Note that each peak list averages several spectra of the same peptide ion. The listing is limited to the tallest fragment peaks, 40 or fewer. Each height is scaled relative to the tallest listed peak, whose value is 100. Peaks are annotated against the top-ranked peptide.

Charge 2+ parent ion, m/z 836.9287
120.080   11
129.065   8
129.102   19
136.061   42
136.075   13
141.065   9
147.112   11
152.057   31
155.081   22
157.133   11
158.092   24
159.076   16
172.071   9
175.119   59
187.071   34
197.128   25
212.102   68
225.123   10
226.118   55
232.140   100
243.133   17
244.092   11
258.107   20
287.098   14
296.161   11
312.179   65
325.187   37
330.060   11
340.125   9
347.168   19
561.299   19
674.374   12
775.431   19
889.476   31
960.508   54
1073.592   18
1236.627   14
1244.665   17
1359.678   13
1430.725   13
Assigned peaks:
175.119	y1
232.140	y2
347.168	y3
561.299	y5
674.374	y6
775.431	y7
889.476	y8
960.508	y9
1073.592	y10
1244.665	y12
1359.678	y13
1430.725	y14
243.133	b2
158.092	y1-NH3
225.123	b2-H2O
296.161	b3-H2O
159.076	int AD-CO
172.071	int GN
187.071	int AD
244.092	int ADG
287.098	int DGN
Best hit: EIADGNLANTLTIDGR, 99%
Monoisotopic mass: 1671.8428 Da
Share of listed intensity explained: 52%
Cleavages seen: 12 of 15

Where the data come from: The sample analysed here came from Escherichia coli. Tandem mass spectra were obtained by HCD.